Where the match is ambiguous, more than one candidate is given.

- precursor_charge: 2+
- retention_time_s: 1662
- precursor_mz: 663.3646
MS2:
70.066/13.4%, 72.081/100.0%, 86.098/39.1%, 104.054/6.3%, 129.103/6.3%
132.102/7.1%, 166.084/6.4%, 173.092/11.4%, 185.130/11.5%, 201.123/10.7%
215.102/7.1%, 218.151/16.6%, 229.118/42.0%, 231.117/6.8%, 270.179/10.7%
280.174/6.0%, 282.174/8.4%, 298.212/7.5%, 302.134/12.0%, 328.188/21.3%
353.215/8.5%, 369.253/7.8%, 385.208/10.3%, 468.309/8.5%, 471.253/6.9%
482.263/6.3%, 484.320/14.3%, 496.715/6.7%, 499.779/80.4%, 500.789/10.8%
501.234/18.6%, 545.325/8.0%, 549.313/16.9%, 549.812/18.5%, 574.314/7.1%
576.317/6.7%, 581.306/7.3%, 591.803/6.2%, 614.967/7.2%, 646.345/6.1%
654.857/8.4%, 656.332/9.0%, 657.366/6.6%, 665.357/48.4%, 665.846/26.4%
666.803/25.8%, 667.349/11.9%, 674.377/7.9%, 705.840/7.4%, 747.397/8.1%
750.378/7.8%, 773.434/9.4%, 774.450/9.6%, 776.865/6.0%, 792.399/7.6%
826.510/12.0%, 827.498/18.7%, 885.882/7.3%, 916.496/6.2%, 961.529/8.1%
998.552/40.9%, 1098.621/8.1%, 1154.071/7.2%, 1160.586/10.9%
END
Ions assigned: y2 at 218.151; y5 at 545.325; y6 at 674.377; y7 at 773.434; y9 at 998.552; y9^2 at 499.779; y10^2 at 549.313; b2 at 229.118; b3 at 328.188; y1-18 at 129.103; a2 at 201.123; prec-17^2 at 654.857; internal DV at 215.102; imm(P) at 70.066; imm(V) at 72.081; imm(L/I) at 86.098; y10^2 iso1 at 549.812
Potential peptides:
  IDVPQVEDIVAK (prob. 0.99)
PTMs: none
Chemical formula: C59H100N14O20
Calculated mass: 1324.7238 Da
Matched intensity: 48%
From protein: ATP-dependent serine protease (clpA, Q88FS5)
Location: 425-436
Stretches of unproven order: I1-D2, P4-Q5, D8-V10, A11-K12

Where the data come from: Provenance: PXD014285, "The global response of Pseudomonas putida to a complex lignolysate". Sample organism: Pseudomonas putida KT2440. Sample details: strain: KT2440; material: cell pellet; time: 10 hours. The digestion used trypsin. What were the spectra measured on? 6550 iFunnel Q-TOF LC/MS.